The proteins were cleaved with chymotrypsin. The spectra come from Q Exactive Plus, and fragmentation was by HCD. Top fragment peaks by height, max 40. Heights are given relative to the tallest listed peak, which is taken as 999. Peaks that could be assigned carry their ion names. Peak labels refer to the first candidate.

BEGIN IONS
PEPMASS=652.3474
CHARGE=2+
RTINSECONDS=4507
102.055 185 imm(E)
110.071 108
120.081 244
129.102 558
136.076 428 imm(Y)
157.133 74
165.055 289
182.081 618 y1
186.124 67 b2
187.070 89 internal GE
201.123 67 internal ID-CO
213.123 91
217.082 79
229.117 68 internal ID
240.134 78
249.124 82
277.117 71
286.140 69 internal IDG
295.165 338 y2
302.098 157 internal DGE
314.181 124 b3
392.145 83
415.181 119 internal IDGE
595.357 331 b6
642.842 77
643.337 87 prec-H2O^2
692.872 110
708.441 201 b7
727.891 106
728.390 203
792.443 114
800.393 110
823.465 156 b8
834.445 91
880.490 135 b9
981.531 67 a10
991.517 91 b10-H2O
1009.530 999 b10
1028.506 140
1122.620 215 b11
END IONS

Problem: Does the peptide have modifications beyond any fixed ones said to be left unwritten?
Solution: No, none.

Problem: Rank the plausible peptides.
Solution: KGQPAIIDGELY
How sure: very strong

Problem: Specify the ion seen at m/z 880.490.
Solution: m/z 880.490 is identified as b9, representing the first 9 residues (KGQPAIIDG), charge 1+.

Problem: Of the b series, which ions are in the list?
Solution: b2, b3, b6, b7, b8, b9, b10 and b11.